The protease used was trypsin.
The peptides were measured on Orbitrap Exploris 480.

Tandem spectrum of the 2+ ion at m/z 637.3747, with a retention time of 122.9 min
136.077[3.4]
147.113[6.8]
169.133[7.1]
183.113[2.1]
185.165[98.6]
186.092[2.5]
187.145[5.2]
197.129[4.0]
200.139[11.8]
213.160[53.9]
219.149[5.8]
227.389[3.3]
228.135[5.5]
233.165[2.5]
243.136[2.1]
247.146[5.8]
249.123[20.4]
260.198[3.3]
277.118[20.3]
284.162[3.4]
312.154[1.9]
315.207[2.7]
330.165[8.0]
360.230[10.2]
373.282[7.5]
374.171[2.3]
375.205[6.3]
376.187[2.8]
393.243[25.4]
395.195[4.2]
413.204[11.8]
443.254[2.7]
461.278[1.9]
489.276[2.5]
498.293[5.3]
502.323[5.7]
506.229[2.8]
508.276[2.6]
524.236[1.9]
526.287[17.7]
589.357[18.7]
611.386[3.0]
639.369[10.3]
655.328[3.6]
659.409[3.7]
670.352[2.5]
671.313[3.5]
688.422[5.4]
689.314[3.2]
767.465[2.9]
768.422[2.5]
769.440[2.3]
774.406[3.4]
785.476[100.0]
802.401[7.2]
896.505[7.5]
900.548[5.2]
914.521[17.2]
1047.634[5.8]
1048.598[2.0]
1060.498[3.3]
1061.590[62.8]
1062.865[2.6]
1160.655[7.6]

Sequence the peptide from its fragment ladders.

Neutral mass 1272.735 Da (precursor m/z 637.3747, 2+).

y series (read from the C-terminus; start 19.018, water plus a proton):
y1 147.113: +128.095 = K
y2 260.198: +113.085 = L/I
y3 373.282: +113.084 = L/I
y4 502.323: +129.041 = E
y5 589.357: +87.034 = S
y6 688.422: +99.065 = V
y7 785.476: +97.054 = P
y8 914.521: +129.045 = E
y9 1061.590: +147.069 = F
y10 1160.655: +99.065 = V
Between the last y ion and the whole peptide (MH+): 113.09 = L/I

b fragments, read from the N-terminus, starting with one proton (1.007):
b2 213.160: +212.153 = tentatively L/I + V, order unknown
b3 360.230: +147.070 = F
b4 489.276: +129.046 = E

IVFEPVSELLK matches; calculated mass 1272.733 Da. The mass differences alone cannot distinguish L from I.

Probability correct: 99%
Interpreted peaks:
147.113 → y1
169.133 → internal PV-CO
185.165 → a2
197.129 → internal PV
213.160 → b2
219.149 → internal VF-CO
243.136 → internal EL
247.146 → internal VF
249.123 → internal FE-CO
260.198 → y2
277.118 → internal FE
284.162 → internal PVS
312.154 → internal SEL-H2O
330.165 → internal SEL
360.230 → b3
373.282 → y3
374.171 → internal FEP
376.187 → internal VFE
393.243 → y7++
413.204 → internal EPVS
443.254 → internal SELL
461.278 → a4
489.276 → b4
502.323 → y4
526.287 → internal PVSEL
589.357 → y5
639.369 → internal PVSELL
688.422 → y6
767.465 → y7-H2O
785.476 → y7
896.505 → y8-H2O
914.521 → y8
1061.590 → y9
1160.655 → y10